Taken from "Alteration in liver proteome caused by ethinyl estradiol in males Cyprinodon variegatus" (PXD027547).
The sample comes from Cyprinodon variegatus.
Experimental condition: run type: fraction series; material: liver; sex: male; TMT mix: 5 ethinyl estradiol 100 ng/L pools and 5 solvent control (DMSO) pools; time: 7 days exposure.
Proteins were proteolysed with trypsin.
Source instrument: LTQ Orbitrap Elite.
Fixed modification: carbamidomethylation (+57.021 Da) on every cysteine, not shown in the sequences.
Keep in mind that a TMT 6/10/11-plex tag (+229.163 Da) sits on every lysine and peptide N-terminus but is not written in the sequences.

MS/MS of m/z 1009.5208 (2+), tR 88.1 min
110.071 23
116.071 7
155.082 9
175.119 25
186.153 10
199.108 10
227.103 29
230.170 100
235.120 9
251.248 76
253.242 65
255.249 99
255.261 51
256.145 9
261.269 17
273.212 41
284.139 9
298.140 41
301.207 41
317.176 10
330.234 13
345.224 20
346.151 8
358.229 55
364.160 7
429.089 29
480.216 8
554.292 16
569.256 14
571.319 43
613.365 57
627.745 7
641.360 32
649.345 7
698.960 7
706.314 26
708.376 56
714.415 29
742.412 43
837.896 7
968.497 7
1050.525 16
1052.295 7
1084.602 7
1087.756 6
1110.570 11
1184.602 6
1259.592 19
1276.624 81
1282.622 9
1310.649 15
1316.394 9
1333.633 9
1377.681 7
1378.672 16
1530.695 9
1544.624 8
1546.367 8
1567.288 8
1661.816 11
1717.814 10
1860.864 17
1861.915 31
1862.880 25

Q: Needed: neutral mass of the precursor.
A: Mass (neutral) 2017.027 Da, computed as (m/z − 1.00728) × 2.

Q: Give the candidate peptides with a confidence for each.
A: {"AGPWTPEAAAEHPEAVR": "99%"}

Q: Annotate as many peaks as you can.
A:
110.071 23 H immonium
116.071 7 n/a
155.082 9 n/a
175.119 25 y1
186.153 10 n/a
199.108 10 n/a
227.103 29 n/a
230.170 100 tag ion
235.120 9 n/a
251.248 76 n/a
253.242 65 n/a
255.249 99 n/a
255.261 51 n/a
256.145 9 n/a
261.269 17 n/a
273.212 41 a1
284.139 9 n/a
298.140 41 int PEA
301.207 41 b1
317.176 10 n/a
330.234 13 a2
345.224 20 y3
346.151 8 int EHP-H2O
358.229 55 b2
364.160 7 int EHP
429.089 29 n/a
480.216 8 n/a
554.292 16 y5-NH3
569.256 14 int PEAAAE
571.319 43 y5
613.365 57 a4
627.745 7 n/a
641.360 32 b4
649.345 7 n/a
698.960 7 n/a
706.314 26 n/a
708.376 56 y6
714.415 29 a5
742.412 43 b5
837.896 7 n/a
968.497 7 b7
1050.525 16 y10
1052.295 7 n/a
1084.602 7 n/a
1087.756 6 n/a
1110.570 11 b9
1184.602 6 n/a
1259.592 19 y12-NH3
1276.624 81 y12
1282.622 9 n/a
1310.649 15 b11
1316.394 9 n/a
1333.633 9 n/a
1377.681 7 y13
1378.672 16 n/a
1530.695 9 n/a
1544.624 8 n/a
1546.367 8 n/a
1567.288 8 n/a
1661.816 11 n/a
1717.814 10 y16
1860.864 17 n/a
1861.915 31 n/a
1862.880 25 n/a

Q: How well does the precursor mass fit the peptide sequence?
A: The expected m/z is 1009.5183, making the error +2.5 ppm.

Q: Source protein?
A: Betaine-homocysteine methyltransferase (A0A3Q2E172), residues 48 to 64 (other genes whose proteins hold it: 1).

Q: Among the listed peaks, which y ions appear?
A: y1, y3, y5, y6, y10, y12, y13 and y16.